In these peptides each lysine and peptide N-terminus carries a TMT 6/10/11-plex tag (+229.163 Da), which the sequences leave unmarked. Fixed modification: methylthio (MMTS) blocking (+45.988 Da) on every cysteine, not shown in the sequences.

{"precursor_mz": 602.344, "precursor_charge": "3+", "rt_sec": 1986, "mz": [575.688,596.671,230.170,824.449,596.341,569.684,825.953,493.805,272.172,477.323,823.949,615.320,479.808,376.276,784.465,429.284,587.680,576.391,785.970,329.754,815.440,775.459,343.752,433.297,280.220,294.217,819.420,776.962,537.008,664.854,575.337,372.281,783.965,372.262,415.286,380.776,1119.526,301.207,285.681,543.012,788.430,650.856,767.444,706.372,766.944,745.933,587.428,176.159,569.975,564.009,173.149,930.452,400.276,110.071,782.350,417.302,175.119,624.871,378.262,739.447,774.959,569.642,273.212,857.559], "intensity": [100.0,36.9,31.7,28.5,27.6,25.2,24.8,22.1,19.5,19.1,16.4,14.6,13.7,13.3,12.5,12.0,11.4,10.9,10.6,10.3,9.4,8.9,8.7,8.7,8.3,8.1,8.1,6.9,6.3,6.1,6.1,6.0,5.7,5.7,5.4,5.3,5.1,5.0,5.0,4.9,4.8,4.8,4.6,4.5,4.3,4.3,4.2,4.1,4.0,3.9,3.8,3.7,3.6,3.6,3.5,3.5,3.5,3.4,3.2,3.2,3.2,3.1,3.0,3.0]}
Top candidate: KVGNEY(+79.97)VTK
How sure: 99%
Modified residues: phosphorylation on Y6
Elemental formula: C70[13C]12H137N15[15N]3O24P
Cleavages seen: 8 of 8
Cleavage: one end was not made by the enzyme
Order not fixed by the main ion series: none
Assignments: 230.170 [whole tag]; 294.217 [b1^2+]; 343.752 [b2^2+]; 372.262 [b3^2+]; 376.276 [y1]; 429.284 [b4^2+]; 477.323 [y2]; 493.805 [b5^2+]; 569.684 [parent-H3PO4^3+]; 576.391 [y3]; 587.428 [b1]; 596.341 [parent-H2O^3+]; 596.671 [parent-NH3^3+]; 615.320 [b6^2+]; 664.854 [b7^2+]; 706.372 [b8-H2O^2+]; 819.420 [y4]; 857.559 [b4]; 930.452 [y5-H2O]; 1119.526 [y7]

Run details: The sample was prepared from Mus musculus. Experimental condition: strain: C57BL/6J; material: quadriceps muscle; extract: TiO2 phosphopeptide enrichment (acetyl-lysine flow-through); sex: male; mixed groups: young, aged, aged + Corylin, pooled reference. The digesting enzyme was trypsin. Spectra were acquired on Orbitrap Fusion Lumos.